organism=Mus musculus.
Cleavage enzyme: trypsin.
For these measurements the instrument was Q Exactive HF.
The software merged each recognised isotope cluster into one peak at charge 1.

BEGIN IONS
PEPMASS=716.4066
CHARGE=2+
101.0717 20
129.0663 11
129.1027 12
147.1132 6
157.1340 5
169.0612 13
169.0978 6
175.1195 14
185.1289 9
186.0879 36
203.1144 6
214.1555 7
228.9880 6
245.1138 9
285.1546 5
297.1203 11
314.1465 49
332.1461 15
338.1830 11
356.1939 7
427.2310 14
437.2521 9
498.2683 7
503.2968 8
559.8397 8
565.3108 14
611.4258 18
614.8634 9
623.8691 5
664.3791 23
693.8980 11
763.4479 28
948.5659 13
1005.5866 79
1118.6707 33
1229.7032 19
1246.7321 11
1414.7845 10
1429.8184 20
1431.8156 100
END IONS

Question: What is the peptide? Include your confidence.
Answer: GQQIGK(+57.02)VVQVYR (90%)

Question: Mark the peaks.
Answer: 101.0717 = immonium Q, 169.0612 = b2-NH3, 175.1195 = y1, 186.0879 = b2, 297.1203 = b3-NH3, 314.1465 = b3, 338.1830 = y2, 427.2310 = b4, 437.2521 = y3, 503.2968 = y8++, 559.8397 = y9++, 565.3108 = y4, 623.8691 = y10++, 664.3791 = y5, 763.4479 = y6, 948.5659 = y7, 1005.5866 = y8, 1118.6707 = y9, 1229.7032 = y10-NH3, 1246.7321 = y10, 1431.8156 = prec

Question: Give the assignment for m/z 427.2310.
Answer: m/z 427.2310 corresponds to b4, i.e. the first 4 residues (GQQI), charge 1+.

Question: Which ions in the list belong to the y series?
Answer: y1, y2, y3, y4, y5, y6, y7, y8, y9 and y10.

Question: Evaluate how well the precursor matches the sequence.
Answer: Computed m/z 716.4070, giving -0.5 ppm error.

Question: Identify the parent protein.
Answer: Large ribosomal subunit protein uL24 (Rpl26, P61255), residues 64 to 75; number of other genes with the same peptide: 1.